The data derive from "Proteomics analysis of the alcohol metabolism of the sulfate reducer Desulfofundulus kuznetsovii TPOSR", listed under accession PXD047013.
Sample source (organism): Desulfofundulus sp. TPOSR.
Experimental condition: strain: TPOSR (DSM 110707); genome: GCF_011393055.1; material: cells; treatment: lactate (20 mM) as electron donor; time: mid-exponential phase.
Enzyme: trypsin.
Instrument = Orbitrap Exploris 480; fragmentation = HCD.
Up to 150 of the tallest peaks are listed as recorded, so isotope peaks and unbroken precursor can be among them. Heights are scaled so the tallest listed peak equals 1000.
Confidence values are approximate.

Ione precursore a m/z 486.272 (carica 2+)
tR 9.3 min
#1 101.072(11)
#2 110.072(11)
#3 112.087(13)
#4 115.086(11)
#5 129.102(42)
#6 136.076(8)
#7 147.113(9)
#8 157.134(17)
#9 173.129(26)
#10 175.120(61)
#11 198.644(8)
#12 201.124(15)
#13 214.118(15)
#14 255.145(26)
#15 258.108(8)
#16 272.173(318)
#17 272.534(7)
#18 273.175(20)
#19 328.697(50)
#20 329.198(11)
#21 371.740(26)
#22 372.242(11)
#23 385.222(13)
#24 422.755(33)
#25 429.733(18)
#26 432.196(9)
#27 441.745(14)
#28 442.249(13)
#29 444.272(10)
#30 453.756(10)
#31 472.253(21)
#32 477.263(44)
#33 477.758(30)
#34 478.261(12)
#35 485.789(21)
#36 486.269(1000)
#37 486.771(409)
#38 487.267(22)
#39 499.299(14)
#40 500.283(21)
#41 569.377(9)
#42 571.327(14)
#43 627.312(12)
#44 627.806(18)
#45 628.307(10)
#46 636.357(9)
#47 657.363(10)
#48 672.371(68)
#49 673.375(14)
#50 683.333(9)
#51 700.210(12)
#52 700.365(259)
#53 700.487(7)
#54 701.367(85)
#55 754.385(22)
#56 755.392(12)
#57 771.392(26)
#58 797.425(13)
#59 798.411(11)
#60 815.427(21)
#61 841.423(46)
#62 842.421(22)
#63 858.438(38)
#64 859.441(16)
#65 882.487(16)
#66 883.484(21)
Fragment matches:
ion	m/z
R-NH3 immonium	112.087
a2+	173.129
y1+	175.120
b2+	201.124
y2-NH3+	255.145
y2+	272.173
y2+ isotope	273.175
y5++	328.697
y5++ isotope	329.198
RVE internal	385.222
b4+	472.253
prec-H2O++	477.263
prec-NH3++	477.758
prec-NH3++ isotope	478.261
prec++	486.269
prec++ isotope	486.771
y4+	500.283
b5+	571.327
a6+	672.371
a6+ isotope	673.375
b6-NH3+	683.333
b6+	700.365
b6+ isotope	701.367
y6-NH3+	754.385
y6-NH3+ isotope	755.392
b7+	797.425
y7-NH3+	841.423
y7-NH3+ isotope	842.421
y7+	858.438
y7+ isotope	859.441
Sequence: LSDRVEPR
Probability correct: 90%
Alternatives: -
Monoisotopic mass: 970.5196 Da
Share of listed intensity explained: 84%
Backbone bonds with an ion: 7 of 7
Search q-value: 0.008
Residues whose order the peaks leave open: none